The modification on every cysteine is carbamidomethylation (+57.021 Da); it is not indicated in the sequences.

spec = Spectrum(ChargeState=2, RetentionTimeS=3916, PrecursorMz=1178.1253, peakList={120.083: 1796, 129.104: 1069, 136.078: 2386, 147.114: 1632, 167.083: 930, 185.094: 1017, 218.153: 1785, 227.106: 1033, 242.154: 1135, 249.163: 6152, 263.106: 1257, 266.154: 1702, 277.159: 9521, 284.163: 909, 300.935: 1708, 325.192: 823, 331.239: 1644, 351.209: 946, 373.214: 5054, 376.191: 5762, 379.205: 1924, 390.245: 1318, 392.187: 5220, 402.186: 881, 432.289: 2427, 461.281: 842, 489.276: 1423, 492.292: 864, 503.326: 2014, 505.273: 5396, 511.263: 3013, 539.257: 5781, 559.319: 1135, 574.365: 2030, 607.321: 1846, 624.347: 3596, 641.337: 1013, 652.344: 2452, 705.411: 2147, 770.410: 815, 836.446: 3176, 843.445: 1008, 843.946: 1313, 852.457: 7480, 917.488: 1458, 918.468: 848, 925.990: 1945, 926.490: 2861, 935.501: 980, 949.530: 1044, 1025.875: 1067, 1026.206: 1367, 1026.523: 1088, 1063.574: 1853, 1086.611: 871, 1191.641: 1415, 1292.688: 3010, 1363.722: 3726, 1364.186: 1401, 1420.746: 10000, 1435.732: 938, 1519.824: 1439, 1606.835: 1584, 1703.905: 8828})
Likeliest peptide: IYLDFPSVGATQNIMMAATLAK
Certainty: 99%
Next best: none
Modified residues: none; Elemental formula: C106H171N25O31S2; Calculated mass: 2354.2014 Da; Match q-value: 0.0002; Measured neutral mass: 2354.236 Da
Interpreted peaks: imm(F) = 120.083, y1-H2O = 129.104, imm(Y) = 136.078, y1 = 147.114, internal PS-H2O = 167.083, internal PS = 185.094, y2 = 218.153, a2 = 249.163, internal DF = 263.106, internal PSV-H2O = 266.154, b2 = 277.159, internal PSV = 284.163, y3 = 331.239, internal LDF = 376.191, b3 = 390.245, internal YLD = 392.187, y4 = 432.289, y5 = 503.326, b4 = 505.273, internal YLDF = 539.257, y6 = 574.365, a5 = 624.347, b5 = 652.344, y7 = 705.411, y8 = 836.446, y17-H2O++ = 843.445, y17-NH3++ = 843.946, y17++ = 852.457, b8-H2O = 917.488, y18++ = 925.990, y18++ isotope = 926.490, b8 = 935.501, y9 = 949.530, y10 = 1063.574, y11 = 1191.641, y12 = 1292.688, y13 = 1363.722, y14 = 1420.746, y15 = 1519.824, y16 = 1606.835, y17 = 1703.905

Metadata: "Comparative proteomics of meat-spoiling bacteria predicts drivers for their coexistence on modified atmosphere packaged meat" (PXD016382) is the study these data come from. Sample details: material: bacterial cells; medium: meat simulation medium; time: exponential growth phase. The digesting enzyme was trypsin. Peptides were fragmented with HCD and the spectra were recorded on Q Exactive HF-X.